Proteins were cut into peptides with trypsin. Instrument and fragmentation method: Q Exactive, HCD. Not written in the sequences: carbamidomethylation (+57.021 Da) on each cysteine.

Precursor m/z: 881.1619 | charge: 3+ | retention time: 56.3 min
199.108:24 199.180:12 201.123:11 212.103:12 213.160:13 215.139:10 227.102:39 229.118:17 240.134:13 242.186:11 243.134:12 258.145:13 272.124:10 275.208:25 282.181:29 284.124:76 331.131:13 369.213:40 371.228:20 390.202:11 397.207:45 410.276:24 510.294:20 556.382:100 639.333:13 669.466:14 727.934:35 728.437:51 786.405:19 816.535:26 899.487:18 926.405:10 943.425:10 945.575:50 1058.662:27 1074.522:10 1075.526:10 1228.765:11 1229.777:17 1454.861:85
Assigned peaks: y(2) at 275.208, y(5) at 556.382, y(6) at 669.466, y(7) at 816.535, y(8) at 945.575, y(9) at 1058.662, y(11) at 1228.765, y(13) at 1454.861, y(13)(2+) at 727.934, b(3) at 272.124, b(11) at 1074.522, b(10)-18 at 943.425, int PE-28 at 199.108, int TV at 201.123, int VL at 213.160, int IE-28 at 215.139, int PE at 227.102, int GTV-18 at 240.134, int IK at 242.186, int IE at 243.134, int GTV at 258.145, int IPA at 282.181, int PEG at 284.124, int GTVL at 371.228, int IEF at 390.202, int IPEG at 397.207, int PAIK at 410.276, int PEGLI at 510.294, int PEGLIE at 639.333, y(13)(2+) 13C at 728.437, b(11) 13C at 1075.526, y(11) 13C at 1229.777
First choice: AAEGNNFGTVLIPEGLIEFIPAIKK (prob. 90%)
Calculated monoisotopic mass: 2640.4527 Da; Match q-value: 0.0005; Observed mass: 2640.464 Da; Order not shown by the fragments: A1-E3, G4-L11, P13-E14, G15-L16, P21-I23